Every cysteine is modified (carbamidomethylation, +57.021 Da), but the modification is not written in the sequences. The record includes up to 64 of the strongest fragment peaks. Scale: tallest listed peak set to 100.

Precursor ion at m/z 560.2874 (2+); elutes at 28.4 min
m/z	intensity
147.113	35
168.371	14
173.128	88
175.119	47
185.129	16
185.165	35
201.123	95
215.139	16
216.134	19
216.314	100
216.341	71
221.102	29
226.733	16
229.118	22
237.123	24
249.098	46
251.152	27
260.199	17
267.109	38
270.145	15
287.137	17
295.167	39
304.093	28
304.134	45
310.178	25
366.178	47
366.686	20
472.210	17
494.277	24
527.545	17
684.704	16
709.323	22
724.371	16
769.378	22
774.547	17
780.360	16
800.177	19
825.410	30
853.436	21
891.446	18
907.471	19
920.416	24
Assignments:
mz,ion
295.17,y2
891.45,y7
229.12,b2
366.18,b3
494.28,b4
724.37,b6
825.41,b7
201.12,a2
Candidate sequences:
* DLHKTETYL - 0.95
Molecular formula: C50H78N12O17
Theoretical neutral mass: 1118.5608 Da
Bonds covered: 5 of 8
Specificity: one end was not made by the enzyme

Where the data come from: Organism: Bos taurus. Sample details: material: anterior pituitary; time: 21 weeks of age. Proteins were proteolysed with trypsin. Measured on Q Exactive HF (HCD).